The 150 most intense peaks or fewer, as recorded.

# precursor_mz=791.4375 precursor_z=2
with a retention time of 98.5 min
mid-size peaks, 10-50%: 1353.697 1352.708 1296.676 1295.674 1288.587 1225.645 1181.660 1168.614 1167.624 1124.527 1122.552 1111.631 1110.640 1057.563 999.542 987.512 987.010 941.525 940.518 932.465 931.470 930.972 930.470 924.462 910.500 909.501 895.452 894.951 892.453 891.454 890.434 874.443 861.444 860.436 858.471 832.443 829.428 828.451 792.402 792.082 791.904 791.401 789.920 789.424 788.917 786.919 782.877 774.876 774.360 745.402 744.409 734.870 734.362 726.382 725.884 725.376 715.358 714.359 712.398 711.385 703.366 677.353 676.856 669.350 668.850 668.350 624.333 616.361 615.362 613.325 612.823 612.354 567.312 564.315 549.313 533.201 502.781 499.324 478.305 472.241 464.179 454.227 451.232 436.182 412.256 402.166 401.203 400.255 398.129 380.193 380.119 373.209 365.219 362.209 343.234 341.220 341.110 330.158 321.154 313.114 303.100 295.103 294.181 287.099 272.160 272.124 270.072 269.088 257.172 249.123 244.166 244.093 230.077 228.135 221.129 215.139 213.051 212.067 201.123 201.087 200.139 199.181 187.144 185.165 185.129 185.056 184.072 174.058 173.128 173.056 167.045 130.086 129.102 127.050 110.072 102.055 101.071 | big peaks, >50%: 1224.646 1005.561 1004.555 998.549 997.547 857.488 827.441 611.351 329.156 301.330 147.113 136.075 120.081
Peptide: TVAEALGILCPNGPVK (confidence 0.99)
PTMs: none
Chemical formula: C70H120N18O21S
Calculated monoisotopic mass: 1580.8596 Da
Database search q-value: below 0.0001
Observed mass: 1580.860 Da
Residues whose order the peaks leave open: T1-V2, P11-N12, P14-V15
Labelled peaks: y10 = 997.547 | y1 = 147.113 | y8 = 827.441 | y6 = 611.351 | y10 isotope = 998.549 | a2 = 173.128 | y1-H2O = 129.102 | y7 = 714.359 | b2 = 201.123 | y1-NH3 = 130.086 | AEA internal = 272.124 | y11 = 1110.640 | y8 isotope = 828.451 | b5-H2O = 454.227 | y12 = 1181.660 | y9 = 940.518 | y6 isotope = 612.354 | y7 isotope = 715.358 | imm(E) = 102.055 | b3 = 272.160 | y4 = 400.255 | a3 = 244.166 | b5 = 472.241 | b7-H2O = 624.333 | a4 = 373.209 | y3 = 343.234 | b4 = 401.203 | b6-H2O = 567.312 | y9 isotope = 941.525

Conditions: Sample species: Mus musculus. Digestion: trypsin. Precursors were fragmented using HCD; instrument: Q Exactive HF.